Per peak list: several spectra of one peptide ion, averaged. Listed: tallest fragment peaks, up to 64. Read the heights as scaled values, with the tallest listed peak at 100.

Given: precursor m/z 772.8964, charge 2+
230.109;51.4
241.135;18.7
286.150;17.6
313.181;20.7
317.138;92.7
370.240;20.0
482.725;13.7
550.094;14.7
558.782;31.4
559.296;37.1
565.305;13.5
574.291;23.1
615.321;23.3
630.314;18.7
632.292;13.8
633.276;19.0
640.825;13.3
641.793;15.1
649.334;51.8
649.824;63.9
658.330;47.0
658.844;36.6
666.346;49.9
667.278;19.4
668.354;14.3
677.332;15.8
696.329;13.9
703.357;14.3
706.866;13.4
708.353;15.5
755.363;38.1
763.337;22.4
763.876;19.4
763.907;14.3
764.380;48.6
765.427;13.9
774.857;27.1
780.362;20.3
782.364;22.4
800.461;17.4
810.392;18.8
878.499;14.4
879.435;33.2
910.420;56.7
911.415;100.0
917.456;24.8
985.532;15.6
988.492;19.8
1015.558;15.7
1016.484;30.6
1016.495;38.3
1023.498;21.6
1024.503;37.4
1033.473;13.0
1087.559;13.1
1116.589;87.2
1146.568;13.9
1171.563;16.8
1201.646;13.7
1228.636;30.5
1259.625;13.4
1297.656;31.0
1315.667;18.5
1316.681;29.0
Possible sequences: {"WVDEHLVHVLSPN": "near certain, 99%"}
Modified residues: none
Order taken from the database: W1-V2, D3-E4, V9-L10
Fragment assignments:
ion	m/z
y2	230.109
b2	286.150
y3	317.138
y11²⁺	630.314
y6-NH3	649.334
b11²⁺	658.330
y6	666.346
b5	667.278
b12²⁺	706.866
precursor-H2O²⁺	763.876
precursor-NH3²⁺	764.380
y7	765.427
b6	780.362
y8	878.499
b7	879.435
a8	988.492
y9	1015.558
b8	1016.495
b10	1228.636
y11	1259.625
b11-H2O	1297.656
b11	1315.667
b11 iso1	1316.681

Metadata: The sample originates from Zea mays. Fragmentation: CID.